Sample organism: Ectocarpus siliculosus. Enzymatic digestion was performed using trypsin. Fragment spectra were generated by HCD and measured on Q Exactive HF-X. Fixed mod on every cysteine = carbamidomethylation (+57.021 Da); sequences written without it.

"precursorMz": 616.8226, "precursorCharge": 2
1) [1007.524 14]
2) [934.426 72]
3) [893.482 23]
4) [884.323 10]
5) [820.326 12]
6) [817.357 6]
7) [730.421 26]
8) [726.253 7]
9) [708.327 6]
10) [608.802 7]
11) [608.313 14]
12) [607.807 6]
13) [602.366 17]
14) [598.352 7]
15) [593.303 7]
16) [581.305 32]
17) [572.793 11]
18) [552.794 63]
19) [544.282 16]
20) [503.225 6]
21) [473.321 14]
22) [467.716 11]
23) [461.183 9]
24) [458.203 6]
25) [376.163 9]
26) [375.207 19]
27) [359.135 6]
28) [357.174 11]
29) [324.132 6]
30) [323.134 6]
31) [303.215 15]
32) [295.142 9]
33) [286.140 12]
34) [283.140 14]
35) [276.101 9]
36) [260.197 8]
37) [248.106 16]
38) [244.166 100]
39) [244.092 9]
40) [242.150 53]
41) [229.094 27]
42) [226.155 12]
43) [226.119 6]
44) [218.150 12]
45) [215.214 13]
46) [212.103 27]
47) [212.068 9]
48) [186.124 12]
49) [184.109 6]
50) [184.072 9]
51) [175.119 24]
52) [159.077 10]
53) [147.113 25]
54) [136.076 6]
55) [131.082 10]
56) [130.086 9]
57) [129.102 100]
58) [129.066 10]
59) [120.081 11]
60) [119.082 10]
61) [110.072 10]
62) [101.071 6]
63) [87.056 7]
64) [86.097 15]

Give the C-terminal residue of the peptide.
Lysine, i.e. K.

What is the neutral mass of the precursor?
Result 1231.631 Da; calc: (m/z − 1.00728) × 2.

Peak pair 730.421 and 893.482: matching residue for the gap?
Observed difference: 163.061. Matching residue: tyrosine (Y). Residue mass: 163.063.

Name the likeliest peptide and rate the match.
AGPNYQEGLRK
Conf.: 99%

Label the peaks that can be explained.
y1 = 147.113, y2 = 303.215, y4 = 473.321, y5 = 602.366, y6 = 730.421, y7 = 893.482, y8 = 1007.524, y9++ = 552.794, y10++ = 581.305, b2 = 129.066, b3 = 226.119, b5 = 503.225, b8 = 817.357, y1-H2O = 129.102, y1-NH3 = 130.086, y9-NH3++ = 544.282, y10-NH3++ = 572.793, b4-NH3 = 323.134, a2 = 101.071, prec-NH3++ = 608.313, Imm-L/I = 86.097, Imm-N = 87.056, Imm-Y = 136.076

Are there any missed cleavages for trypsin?
Number missed: 1, directly after R10.

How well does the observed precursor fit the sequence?
The calculated m/z equals 616.8227; accordingly, the error equals -0.2 ppm.

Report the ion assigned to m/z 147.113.
That's y1 at m/z 147.113, in other words the last residue (K), charge 1+.

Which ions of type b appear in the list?
b2, b3, b5 and b8.